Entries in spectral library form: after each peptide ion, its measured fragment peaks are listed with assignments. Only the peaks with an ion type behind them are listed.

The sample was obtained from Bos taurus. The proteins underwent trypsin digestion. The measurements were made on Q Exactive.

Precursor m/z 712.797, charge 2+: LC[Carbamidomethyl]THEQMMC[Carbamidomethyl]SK
- 104.054,19 [immonium M]
- 110.072,35 [immonium H]
- 129.103,59 [y1-H2O+]
- 130.087,25 [y1-NH3+]
- 133.044,30 [immonium C(cam)]
- 147.113,52 [y1+]
- 216.135,18 [y2-H2O+]
- 234.146,91 [y2+]
- 239.115,28 [int. TH]
- 246.128,26 [a2+]
- 274.123,70 [b2+]
- 394.177,85 [y3+]
- 484.235,20 [a4+]
- 512.231,31 [b4+]
- 525.218,37 [y4+]
- 576.238,26 [y9++]
- 641.273,33 [b5+]
- 656.256,67 [y5+]
- 767.289,16 [y6-NH3+]
- 769.332,37 [b6+]
- 784.318,43 [y6+]
- 900.373,43 [b7+]
- 913.361,100 [y7+]
- 1031.414,36 [b8+]
- 1050.420,77 [y8+]
- 1151.468,94 [y9+]
- 1191.448,20 [b9+]
Estimated probability: 0.99

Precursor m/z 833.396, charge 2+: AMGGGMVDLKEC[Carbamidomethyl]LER
- 175.120,54 [y1+]
- 505.192,26 [b6+]
- 604.260,27 [b7+]
- 703.845,32 [y12++]
- 706.321,48 [y5+]
- 719.289,30 [b8+]
- 732.356,88 [y13++]
- 797.875,41 [y14++]
- 947.501,61 [y7+]
- 1062.530,100 [y8+]
- 1161.596,70 [y9+]
- 1463.706,36 [y13+]
Estimated probability: 0.99

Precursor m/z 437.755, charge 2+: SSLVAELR
- 102.056,40 [immonium E]
- 147.077,27 [a2+]
- 175.072,26 [b2+]
- 175.120,63 [y1+]
- 270.146,60 [b3-H2O+]
- 288.204,54 [y2+]
- 417.247,15 [y3+]
- 488.285,100 [y4+]
- 587.353,99 [y5+]
- 700.437,37 [y6+]
Estimated probability: 0.99

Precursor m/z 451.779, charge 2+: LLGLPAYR
- 136.076,7 [immonium Y]
- 169.098,2 [int. PA]
- 175.120,11 [y1+]
- 199.181,59 [a2+]
- 227.176,22 [b2+]
- 253.641,4 [y4++]
- 282.184,3 [int. LPA]
- 284.198,29 [b3+]
- 321.157,3 [y2-NH3+]
- 489.248,11 [y4-NH3+]
- 506.274,65 [y4+]
- 619.359,5 [y5+]
- 676.380,100 [y6+]
- 789.464,18 [y7+]
Estimated probability: 0.99

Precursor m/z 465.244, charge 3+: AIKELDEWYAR
- 102.056,11 [immonium E]
- 136.076,39 [immonium Y]
- 157.134,46 [a2+]
- 159.092,84 [immonium W]
- 175.120,37 [y1+]
- 246.157,37 [y2+]
- 289.641,12 [y4-NH3++]
- 409.221,100 [y3+]
- 486.258,17 [int. KELD]
- 595.301,44 [y4+]
- 670.380,10 [b6+]
- 706.334,9 [y5-H2O+]
- 724.344,15 [y5+]
- 1081.497,9 [y8+]
Estimated probability: 0.99